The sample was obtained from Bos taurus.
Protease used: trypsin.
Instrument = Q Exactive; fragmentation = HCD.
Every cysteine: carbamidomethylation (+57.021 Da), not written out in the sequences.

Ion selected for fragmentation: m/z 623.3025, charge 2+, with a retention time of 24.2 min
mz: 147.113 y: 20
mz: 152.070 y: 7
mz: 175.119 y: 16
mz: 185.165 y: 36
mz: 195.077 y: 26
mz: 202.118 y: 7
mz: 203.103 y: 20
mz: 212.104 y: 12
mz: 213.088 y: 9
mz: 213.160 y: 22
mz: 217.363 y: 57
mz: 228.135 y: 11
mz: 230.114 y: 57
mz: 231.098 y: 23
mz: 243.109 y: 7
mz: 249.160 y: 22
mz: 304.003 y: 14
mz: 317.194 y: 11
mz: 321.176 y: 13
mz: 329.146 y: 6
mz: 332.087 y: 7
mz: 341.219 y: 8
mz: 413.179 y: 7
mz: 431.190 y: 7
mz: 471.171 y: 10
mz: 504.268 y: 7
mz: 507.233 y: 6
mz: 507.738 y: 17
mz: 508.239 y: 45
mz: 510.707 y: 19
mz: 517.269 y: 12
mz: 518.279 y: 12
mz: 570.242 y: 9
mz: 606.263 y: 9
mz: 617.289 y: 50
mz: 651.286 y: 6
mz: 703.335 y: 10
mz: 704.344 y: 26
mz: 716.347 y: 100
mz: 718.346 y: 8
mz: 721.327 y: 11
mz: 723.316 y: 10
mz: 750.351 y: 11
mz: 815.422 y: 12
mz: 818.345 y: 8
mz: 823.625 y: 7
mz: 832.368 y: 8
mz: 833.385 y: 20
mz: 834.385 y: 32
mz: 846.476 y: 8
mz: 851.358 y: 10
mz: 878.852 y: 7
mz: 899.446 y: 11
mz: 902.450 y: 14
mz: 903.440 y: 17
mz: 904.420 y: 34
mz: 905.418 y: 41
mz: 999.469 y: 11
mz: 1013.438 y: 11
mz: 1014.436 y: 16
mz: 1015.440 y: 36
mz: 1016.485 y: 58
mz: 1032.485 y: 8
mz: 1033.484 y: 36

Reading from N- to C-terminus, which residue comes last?
Lysine (K)

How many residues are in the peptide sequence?
It has 11 residues.

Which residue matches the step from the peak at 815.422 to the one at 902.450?
It works out to 87.028, which fits serine (S) (residue mass 87.032).

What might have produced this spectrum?
TQNSVPDEEVK [0.99]

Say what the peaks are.
147.113 = y1, 504.268 = y4, 716.347 = y6, 815.422 = y7, 902.450 = y8, 1016.485 = y9, 230.114 = b2, 431.190 = b4, 999.469 = y9-NH3, 212.104 = b2-H2O, 213.088 = b2-NH3, 413.179 = b4-H2O, 202.118 = a2, 471.171 = int. PDEE, 570.242 = int. PDEEV

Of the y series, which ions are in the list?
y1, y4, y6, y7, y8 and y9.

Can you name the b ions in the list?
b2 and b4.